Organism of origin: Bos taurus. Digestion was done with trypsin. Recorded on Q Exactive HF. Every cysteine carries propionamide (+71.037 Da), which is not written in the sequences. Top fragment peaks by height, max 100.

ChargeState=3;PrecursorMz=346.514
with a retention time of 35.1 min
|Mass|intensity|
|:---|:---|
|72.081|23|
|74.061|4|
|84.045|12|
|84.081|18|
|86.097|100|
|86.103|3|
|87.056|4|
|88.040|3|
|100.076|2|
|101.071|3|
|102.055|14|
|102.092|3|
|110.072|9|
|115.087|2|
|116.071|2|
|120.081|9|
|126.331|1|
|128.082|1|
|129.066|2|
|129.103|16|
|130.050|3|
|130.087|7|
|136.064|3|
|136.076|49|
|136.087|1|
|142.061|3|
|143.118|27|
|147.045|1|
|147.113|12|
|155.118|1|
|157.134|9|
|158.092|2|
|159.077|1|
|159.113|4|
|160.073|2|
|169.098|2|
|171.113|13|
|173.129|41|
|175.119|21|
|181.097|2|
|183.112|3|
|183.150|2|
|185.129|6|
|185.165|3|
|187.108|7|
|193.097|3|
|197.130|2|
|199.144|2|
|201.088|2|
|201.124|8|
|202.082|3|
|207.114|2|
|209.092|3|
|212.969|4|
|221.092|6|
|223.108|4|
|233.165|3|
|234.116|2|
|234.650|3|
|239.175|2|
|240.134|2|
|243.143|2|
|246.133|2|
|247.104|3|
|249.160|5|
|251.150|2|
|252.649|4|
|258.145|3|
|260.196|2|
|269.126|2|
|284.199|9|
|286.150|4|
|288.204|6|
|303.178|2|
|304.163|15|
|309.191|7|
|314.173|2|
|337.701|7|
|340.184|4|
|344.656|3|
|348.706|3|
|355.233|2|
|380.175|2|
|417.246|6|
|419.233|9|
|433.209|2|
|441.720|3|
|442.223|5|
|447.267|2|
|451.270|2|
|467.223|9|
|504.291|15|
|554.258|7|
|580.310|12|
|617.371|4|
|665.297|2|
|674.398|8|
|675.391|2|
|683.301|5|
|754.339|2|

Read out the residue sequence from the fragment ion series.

The precursor, m/z 346.514 with charge state 3+, has neutral mass 1036.520 Da.

Take water plus a proton (19.018) as the start and read the y series from the C-terminus:
y1 175.119: +156.101 = R
y2 304.163: +129.044 = E
y3 467.223: +163.060 = Y
y4 554.258: +87.035 = S
y5 683.301: +129.043 = E
y6 754.339: +71.038 = A
Last y ion to MH+: 283.19 = a gap (residues unknown)

Beginning at a proton (1.007), read the b ions from the N-terminus:
b2 171.113: +170.106 = a gap consistent with A + V, or G + L/I
b3 284.199: +113.086 = L/I
b4 355.233: +71.034 = A

These steps get as far as (170.106 Da)LAESYER, leaving the gaps open. L is written for L/I.

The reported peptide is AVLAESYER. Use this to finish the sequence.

170.106 Da is AV, whose residues add up to 170.106.
Calculated mass 1036.519 Da; observed 1036.520 Da.

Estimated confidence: confident
Peak labels:
m/z 72.081: imm(V)
m/z 84.045: imm(E-H2O)
m/z 86.097: imm(L/I)
m/z 102.055: imm(E)
m/z 136.076: imm(Y)
m/z 143.118: a2
m/z 157.134: int(LA-CO)
m/z 158.092: y1-NH3
m/z 171.113: b2
m/z 175.119: y1
m/z 185.129: int(LA)
m/z 201.088: int(AE)
m/z 234.116: y3²⁺
m/z 284.199: b3
m/z 286.150: y2-H2O
m/z 304.163: y2
m/z 314.173: int(LAE)
m/z 355.233: b4
m/z 467.223: y3
m/z 554.258: y4
m/z 665.297: y5-H2O
m/z 683.301: y5
m/z 754.339: y6
Probably co-isolated: SLYGLGGSKR/3 at m/z 346.53, with b2 201.124, y4 447.267, y5 504.291, y6 617.371, y7 674.398